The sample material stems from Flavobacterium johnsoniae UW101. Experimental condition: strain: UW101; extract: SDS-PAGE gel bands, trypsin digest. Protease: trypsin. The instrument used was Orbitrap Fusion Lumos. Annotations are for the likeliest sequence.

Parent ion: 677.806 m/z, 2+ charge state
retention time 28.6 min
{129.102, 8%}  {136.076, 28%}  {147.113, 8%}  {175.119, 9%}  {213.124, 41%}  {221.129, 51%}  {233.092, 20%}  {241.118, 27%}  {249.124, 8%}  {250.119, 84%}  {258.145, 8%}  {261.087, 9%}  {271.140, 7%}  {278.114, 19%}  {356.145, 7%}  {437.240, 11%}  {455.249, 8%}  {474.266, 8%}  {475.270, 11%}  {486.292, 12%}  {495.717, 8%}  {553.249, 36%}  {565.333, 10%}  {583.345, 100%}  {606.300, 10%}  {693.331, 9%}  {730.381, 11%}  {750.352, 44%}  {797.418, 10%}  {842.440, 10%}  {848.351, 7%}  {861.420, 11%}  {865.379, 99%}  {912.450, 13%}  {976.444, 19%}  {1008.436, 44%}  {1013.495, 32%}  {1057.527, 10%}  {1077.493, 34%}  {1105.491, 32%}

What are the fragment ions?
y1 147.113
y4 486.292
y5 583.345
y6 730.381
y7 861.420
y8 976.444
y9 1077.493
b2 278.114
y1-H2O 129.102
y2-H2O 258.145
y5-H2O 565.333
y7-CH4SO 797.418
y8-CH4SO 912.450
y9-CH4SO 1013.495
b2-NH3 261.087
a2 250.119
internal-PPIE 437.240
imm Y 136.076

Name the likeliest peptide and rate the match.
NYTDMM(+15.99)PPIEK (very likely, 90%); NYTDM(+15.99)MPPIEK (long shot, 5%)
These differ only in where the modification sits.

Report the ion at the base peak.
Peak at m/z 583.345, assigned y5: the last 5 residues (PPIEK), charge 1+.

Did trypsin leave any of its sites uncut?
No missed cleavages.